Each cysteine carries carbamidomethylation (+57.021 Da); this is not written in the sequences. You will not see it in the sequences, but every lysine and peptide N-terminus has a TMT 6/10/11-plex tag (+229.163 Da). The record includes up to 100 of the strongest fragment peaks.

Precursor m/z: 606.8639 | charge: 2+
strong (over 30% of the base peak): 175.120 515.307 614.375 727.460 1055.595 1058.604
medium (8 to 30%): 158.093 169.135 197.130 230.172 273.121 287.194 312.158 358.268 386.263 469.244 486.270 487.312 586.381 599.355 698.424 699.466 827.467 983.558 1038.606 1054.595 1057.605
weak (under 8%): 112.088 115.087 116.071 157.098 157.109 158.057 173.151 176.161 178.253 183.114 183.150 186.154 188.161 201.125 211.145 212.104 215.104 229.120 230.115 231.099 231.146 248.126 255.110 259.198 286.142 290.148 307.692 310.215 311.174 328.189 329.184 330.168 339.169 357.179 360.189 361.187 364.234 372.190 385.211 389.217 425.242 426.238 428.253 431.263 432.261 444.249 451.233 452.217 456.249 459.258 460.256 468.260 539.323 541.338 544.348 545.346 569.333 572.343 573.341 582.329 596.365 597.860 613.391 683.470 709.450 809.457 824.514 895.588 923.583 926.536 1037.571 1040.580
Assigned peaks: y1 (175.120); y2 (290.148); y3 (389.217); y4 (486.270); y5 (599.355); y6 (698.424); y7 (827.467); y8 (926.536); b1 (287.194); b2 (386.263); b3 (515.307); b4 (614.375); b5 (727.460); b6 (824.514); b7 (923.583); b8 (1038.606); y1-H2O (157.109); y1-NH3 (158.093); y2-NH3 (273.121); y3-NH3 (372.190); y4-H2O (468.260); y4-NH3 (469.244); y5-NH3 (582.329); y7-H2O (809.457); b4-H2O (596.365); b5-H2O (709.450); a1 (259.198); a2 (358.268); a3 (487.312); a4 (586.381); a5 (699.466); a7 (895.588); p-H2O++ (597.860); internal PV-CO (169.135); internal LP-CO (183.150); internal PV (197.130); internal VE-CO (201.125); internal LP (211.145); internal VD (215.104); internal VE (229.120); internal VLP (310.215); internal PVD (312.158); internal VEV (328.189); internal LPVD (425.242); imm(R-NH3) (112.088); whole tag (230.172)
Sequences that fit:
1. GVEVLPVDR - 99%
Formula: C51[13C]4H94N13[15N]O16
Theoretical neutral mass: 1211.7077 Da
Explained intensity: 74%
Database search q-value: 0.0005
Protein: Redox-sensing transcriptional repressor Rex (rex, B8FVF9)
Protein positions: 128-136
Observed mass: 1211.713 Da
Residues whose order the peaks leave open: none

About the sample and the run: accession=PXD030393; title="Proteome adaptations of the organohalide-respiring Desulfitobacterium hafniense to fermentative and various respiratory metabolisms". Sample: Desulfitobacterium hafniense DCB-2. Proteolytic enzyme: trypsin. The instrument in this experiment was Orbitrap Fusion Lumos; ions were fragmented by HCD.